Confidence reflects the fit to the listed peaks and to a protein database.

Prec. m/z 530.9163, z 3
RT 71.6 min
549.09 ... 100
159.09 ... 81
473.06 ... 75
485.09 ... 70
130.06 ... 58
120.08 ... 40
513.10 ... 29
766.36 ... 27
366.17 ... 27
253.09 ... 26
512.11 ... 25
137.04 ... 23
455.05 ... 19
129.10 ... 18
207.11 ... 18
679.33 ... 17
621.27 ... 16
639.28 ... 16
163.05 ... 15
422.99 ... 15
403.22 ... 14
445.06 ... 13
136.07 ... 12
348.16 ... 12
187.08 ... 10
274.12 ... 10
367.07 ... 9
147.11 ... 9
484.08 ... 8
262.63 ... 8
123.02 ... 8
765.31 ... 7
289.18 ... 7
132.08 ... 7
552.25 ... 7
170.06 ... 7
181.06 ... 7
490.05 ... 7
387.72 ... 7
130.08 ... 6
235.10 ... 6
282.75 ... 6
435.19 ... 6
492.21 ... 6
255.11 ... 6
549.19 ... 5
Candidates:
- HDIWSWSFENAAK	0.99
Elemental formula: C74H99N19O21
Precursor error: +0.5 ppm
Intensity explained: 35%
Order taken from the database: H1-D2, F8-E9
Peak identities: 147.11 -> y1 | 289.18 -> y3 | 403.22 -> y4 | 679.33 -> y6 | 766.36 -> y7 | 253.09 -> b2 | 366.17 -> b3 | 552.25 -> b4 | 639.28 -> b5 | 129.10 -> y1-H2O | 130.08 -> y1-NH3 | 348.16 -> b3-H2O | 621.27 -> b5-H2O | 120.08 -> imm(F) | 159.09 -> imm(W)

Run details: The sample originates from Arabidopsis thaliana. The proteins had been digested by trypsin. MS instrument: Orbitrap Exploris 480 | fragmentation: HCD.